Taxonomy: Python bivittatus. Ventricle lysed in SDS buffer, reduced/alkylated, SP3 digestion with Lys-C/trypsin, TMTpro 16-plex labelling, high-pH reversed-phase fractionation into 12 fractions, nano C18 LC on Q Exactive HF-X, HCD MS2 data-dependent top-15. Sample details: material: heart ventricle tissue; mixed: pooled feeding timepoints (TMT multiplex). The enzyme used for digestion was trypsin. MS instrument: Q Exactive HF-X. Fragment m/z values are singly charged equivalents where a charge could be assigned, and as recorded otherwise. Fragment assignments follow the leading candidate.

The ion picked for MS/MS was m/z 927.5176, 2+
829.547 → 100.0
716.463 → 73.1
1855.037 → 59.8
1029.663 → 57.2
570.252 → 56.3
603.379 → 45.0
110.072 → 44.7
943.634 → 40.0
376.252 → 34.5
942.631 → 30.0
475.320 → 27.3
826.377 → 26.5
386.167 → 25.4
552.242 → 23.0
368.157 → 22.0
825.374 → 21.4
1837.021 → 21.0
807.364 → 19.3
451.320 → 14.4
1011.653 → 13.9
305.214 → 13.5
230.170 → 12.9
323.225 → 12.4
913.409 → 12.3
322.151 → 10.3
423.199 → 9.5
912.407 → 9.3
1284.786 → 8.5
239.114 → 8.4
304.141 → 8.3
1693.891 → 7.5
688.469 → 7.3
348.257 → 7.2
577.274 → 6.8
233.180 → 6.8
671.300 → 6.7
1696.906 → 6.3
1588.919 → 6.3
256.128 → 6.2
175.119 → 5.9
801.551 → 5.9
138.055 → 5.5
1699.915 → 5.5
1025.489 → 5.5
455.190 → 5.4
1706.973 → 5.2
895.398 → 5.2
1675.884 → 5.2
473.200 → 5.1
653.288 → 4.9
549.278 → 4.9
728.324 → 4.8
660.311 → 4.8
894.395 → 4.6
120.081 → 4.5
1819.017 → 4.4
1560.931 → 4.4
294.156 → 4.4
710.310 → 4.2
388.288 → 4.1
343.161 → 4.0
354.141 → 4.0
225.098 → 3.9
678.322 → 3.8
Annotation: y3 +HTE 386.167, y4 +S 473.200, y5 +P 570.252, y6 +T 671.300, y7 +G 728.324, y8 +P 825.374, y9 +S 912.407, y10 +I 1025.489, b1 +[TMTpro]-A 376.252, b2 +V 475.320, b3 +Q 603.379, b4 +L 716.463, b5 +L 829.547, b6 +I 942.631, b7 +S 1029.663, b10 +PGT 1284.786, b14 1706.973, y3-H2O 368.157, y4-H2O 455.190, y5-H2O 552.242, y6-H2O 653.288, y7-H2O 710.310, y8-H2O 807.364, y9-H2O 894.395, b7-H2O 1011.653, a1 348.257, a4 688.469, a5 801.551, int(SH) 225.098, int(HT) 239.114, int(PGT) 256.128, int(PSH-H2O) 304.141, int(PSH) 322.151, int(SPGT) 343.161, int(TPSH) 423.199, int(PGTPSH) 577.274, Imm-H 110.072, cleaved tag 305.214, y9-H2O M+1 895.398
Candidate: [TMTpro]-AVQLLISPGTPSHTE (confident)
Mods: a TMTpro tag on the N-terminus; Monoisotopic mass: 1853.0219 Da; Precursor error: -0.7 ppm; Explained intensity: 72%; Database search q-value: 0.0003; Observed mass: 1853.021 Da; Order not fixed by the main ion series: H13-T14